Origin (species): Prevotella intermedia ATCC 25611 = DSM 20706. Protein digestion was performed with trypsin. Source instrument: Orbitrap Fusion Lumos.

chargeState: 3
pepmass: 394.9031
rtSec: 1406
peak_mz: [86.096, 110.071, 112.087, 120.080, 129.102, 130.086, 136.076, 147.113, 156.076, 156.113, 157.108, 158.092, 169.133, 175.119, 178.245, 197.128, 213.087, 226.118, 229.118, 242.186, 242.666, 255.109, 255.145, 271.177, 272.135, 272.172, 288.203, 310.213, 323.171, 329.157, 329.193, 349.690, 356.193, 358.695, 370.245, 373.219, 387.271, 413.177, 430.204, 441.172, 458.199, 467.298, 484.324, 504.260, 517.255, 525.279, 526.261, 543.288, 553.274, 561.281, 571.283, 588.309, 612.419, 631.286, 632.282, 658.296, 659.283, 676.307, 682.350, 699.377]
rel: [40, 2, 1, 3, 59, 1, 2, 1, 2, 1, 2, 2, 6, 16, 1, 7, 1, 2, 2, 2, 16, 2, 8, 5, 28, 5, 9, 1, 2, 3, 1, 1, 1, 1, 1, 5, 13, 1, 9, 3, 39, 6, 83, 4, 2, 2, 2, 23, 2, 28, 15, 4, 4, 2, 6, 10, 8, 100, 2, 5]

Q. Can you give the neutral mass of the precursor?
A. Neutral mass: 1181.687 Da; formula: (m/z − 1.00728) × 3.

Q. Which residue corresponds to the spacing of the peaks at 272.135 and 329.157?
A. It works out to 57.022, which fits glycine (G) (residue mass 57.021).

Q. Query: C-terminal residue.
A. Arginine, written R.

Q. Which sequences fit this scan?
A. RN(+0.98)GELKPVIR 0.99

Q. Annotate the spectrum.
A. 86.096 -> Imm-L/I, 112.087 -> Imm-R-NH3, 156.076 -> b3-H2O²⁺, 157.108 -> y1-H2O, 158.092 -> y1-NH3, 169.133 -> int. PV-CO, 175.119 -> y1, 197.128 -> int. PV, 242.186 -> int. LK, 242.666 -> y4²⁺, 255.109 -> b2-NH3, 271.177 -> y2-NH3, 272.135 -> b2, 288.203 -> y2, 310.213 -> int. PVI, 329.157 -> b3, 370.245 -> y3-NH3, 387.271 -> y3, 430.204 -> a4, 441.172 -> b4-NH3, 458.199 -> b4, 467.298 -> y4-NH3, 484.324 -> y4, 543.288 -> a5, 553.274 -> b5-H2O, 571.283 -> b5, 612.419 -> y5, 682.350 -> b6-NH3, 699.377 -> b6

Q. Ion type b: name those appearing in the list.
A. b2, b3, b4, b5 and b6.

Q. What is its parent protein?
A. Pyrophosphate--fructose 6-phosphate 1-phosphotransferase (pfp, A0A2M8TLD3), residues 483 to 492.

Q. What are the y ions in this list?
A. y1, y2, y3, y4 and y5.

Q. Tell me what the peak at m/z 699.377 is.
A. At m/z 699.377 the ion is b6, which denotes the first 6 residues (RNGELK), charge 1+.